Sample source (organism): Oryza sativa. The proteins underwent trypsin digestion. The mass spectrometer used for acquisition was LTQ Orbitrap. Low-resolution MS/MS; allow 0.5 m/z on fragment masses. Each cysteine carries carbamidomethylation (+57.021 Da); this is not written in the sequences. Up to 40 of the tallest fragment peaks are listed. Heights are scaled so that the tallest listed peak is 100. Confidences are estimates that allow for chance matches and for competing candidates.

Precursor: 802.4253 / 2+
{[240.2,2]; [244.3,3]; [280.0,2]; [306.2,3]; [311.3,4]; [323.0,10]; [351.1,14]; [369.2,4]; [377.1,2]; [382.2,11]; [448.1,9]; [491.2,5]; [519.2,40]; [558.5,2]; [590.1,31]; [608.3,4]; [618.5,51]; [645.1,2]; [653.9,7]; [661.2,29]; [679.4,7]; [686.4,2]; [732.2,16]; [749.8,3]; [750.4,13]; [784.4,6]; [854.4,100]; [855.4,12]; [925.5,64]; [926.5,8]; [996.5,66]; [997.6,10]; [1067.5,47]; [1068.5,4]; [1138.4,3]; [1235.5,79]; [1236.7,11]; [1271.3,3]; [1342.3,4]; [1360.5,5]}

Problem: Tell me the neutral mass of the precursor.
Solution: Subtract 1.00728 from the m/z and multiply the result by 2: 1602.836 Da.

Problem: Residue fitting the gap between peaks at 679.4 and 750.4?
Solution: The gap amounts to 71.0; the matching residue is alanine (A) at residue mass 71.0.

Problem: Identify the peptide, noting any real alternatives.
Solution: EPAAPAAAAPAQTAAAPK
P(correct): 99%

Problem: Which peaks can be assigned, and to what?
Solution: 244.3 [y2] | 280.0 [b3-H2O] | 351.1 [b4-H2O] | 448.1 [b5-H2O] | 519.2 [b6-H2O] | 558.5 [y6] | 590.1 [b7-H2O] | 608.3 [b7] | 618.5 [y14++] | 653.9 [y15++] | 661.2 [b8-H2O] | 679.4 [b8] | 686.4 [y7] | 732.2 [b9-H2O] | 750.4 [b9] | 854.4 [y9] | 855.4 [y9 iso1] | 925.5 [y10] | 926.5 [y10 iso1] | 996.5 [y11] | 997.6 [y11 iso1] | 1067.5 [y12] | 1068.5 [y12 iso1] | 1138.4 [y13] | 1235.5 [y14] | 1236.7 [y14 iso1]